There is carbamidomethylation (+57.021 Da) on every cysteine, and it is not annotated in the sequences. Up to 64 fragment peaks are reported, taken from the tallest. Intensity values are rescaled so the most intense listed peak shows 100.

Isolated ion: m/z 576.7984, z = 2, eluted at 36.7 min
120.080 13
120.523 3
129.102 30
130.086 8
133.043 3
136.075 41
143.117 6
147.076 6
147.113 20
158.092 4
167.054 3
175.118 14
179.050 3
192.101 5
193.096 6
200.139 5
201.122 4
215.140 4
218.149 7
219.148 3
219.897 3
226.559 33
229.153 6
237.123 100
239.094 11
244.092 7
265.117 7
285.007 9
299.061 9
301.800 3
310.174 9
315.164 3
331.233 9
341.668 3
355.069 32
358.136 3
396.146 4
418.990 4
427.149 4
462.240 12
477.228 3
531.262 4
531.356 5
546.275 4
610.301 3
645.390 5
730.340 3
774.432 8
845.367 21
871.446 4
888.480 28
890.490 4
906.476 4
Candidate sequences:
1) TYNENSILAK 99%
Modifications: none
Elemental formula: C50H81N13O18
Calculated monoisotopic mass: 1151.5823 Da
Mass error: -0.0 ppm
Intensity explained: 52%
Bonds covered: 6 of 9
Protein: Sugar phosphate isomerase involved in capsule formation (Ferpe_1863, H9UEH0)
Position in protein: 119-128
Organism: Fervidobacterium pennivorans
Neutral mass: 1151.582 Da
Residues whose order the peaks leave open: T1-Y2, N5-I7
Matched peaks:
- y(1)+, 147.113
- y(2)+, 218.149
- y(3)+, 331.233
- y(6)+, 645.390
- y(7)+, 774.432
- y(8)+, 888.480
- b(2)+, 265.117
- y(1)-H2O+, 129.102
- y(1)-NH3+, 130.086
- y(2)-H2O+, 200.139
- y(2)-NH3+, 201.122
- y(8)-NH3+, 871.446
- a(2)+, 237.123
- NE internal, 244.092
- NSI internal, 315.164
- NEN internal, 358.136
- immonium Y, 136.075

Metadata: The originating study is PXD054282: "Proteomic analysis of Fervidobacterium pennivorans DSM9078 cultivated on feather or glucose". This sample is of Fervidobacterium pennivorans DSM 9078 origin. The sample: strain: DSM 9078; genome: CP003260. The sample was digested using trypsin. Tandem mass spectra were obtained on Orbitrap Exploris 480.